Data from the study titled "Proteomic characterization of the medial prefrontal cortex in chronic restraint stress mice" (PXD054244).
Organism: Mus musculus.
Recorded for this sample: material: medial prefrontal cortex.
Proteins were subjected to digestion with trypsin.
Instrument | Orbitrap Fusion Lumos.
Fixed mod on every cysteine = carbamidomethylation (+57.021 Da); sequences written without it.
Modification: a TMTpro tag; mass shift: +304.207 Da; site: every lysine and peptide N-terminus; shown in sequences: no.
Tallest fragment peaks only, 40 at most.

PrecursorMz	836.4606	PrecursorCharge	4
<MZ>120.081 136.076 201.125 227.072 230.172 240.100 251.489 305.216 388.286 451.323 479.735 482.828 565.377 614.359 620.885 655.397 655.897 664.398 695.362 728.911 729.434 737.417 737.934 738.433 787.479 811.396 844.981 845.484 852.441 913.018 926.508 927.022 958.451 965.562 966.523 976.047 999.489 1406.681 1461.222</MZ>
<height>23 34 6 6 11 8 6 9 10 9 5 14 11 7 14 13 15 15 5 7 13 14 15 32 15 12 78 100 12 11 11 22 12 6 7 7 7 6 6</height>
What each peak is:
120.08	imm(F)
136.08	imm(Y)
305.22	intact tag
451.32	y1
482.83	b3++
620.89	b5++
655.40	b6-H2O++
655.90	b6-H2O++ iso1
664.40	b6++
737.42	y4
737.93	b7++
787.48	b8++
844.98	b9++
845.48	b9++ iso1
852.44	y5
926.51	b10++
976.05	b11++
First choice: KNIFESFVDYVAVEQLDGDNK
Confidence: secure
Mods: only the fixed ones
Formula: C133[13C]21H239N29[15N]6O46
Precursor error: +5.0 ppm